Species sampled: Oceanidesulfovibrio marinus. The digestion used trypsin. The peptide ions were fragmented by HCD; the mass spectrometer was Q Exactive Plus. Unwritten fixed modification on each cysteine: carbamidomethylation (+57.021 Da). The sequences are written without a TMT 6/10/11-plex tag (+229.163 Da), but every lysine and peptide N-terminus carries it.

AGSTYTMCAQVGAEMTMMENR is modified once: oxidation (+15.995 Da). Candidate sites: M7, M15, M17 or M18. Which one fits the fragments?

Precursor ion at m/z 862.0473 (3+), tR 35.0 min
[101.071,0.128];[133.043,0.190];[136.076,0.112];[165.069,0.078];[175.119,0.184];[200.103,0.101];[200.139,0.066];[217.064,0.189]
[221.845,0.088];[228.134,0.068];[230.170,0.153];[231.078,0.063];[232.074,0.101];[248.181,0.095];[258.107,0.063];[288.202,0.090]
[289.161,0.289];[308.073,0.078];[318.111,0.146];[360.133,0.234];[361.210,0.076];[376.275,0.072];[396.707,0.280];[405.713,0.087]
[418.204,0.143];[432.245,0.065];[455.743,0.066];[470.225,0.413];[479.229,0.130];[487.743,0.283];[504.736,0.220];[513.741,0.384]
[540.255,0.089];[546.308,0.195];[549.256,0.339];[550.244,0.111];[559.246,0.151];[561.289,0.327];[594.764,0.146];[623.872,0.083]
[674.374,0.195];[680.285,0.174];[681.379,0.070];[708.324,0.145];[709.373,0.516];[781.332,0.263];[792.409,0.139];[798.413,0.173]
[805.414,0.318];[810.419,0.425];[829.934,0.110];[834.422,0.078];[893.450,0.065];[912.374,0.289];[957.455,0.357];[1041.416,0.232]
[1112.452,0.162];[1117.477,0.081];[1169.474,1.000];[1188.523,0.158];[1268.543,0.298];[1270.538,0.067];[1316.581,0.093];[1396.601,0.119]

The modification is assigned to M7: AGSTYTM[+15.9949]CAQVGAEMTMMENR. The evidence from b7 at 957.455, y10 at 1169.474 and y11 at 1268.543 fits M7 and not M15. Judged by b7 at 957.455, y10 at 1169.474 and y11 at 1268.543, the fit is to M7 and not to M17. Putting the modification on M7 matches b7 at 957.455, y10 at 1169.474 and y11 at 1268.543; putting it on M18 does not.

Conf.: confident, 99%
Matched peaks:
- y1, 175.119
- y2, 289.161
- y3, 418.204
- y5, 680.285
- y6, 781.332
- y7, 912.374
- y8, 1041.416
- y9, 1112.452
- y10, 1169.474
- y11, 1268.543
- y12, 1396.601
- b4, 546.308
- b5, 709.373
- b6, 810.419
- b7, 957.455
- b8, 1117.477
- b9, 1188.523
- b10, 1316.581
- b6-H2O, 792.409
- b7-CH4SO, 893.450
- a5, 681.379
- internal AQ, 200.103
- internal QV-CO, 200.139
- internal QV, 228.134
- internal CA, 232.074
- internal GAE, 258.107
- internal M[+15.9949]C, 308.073
- internal CAQ, 360.133
- imm. Q, 101.071
- imm. C(cam), 133.043
- imm. Y, 136.076
- intact tag, 230.170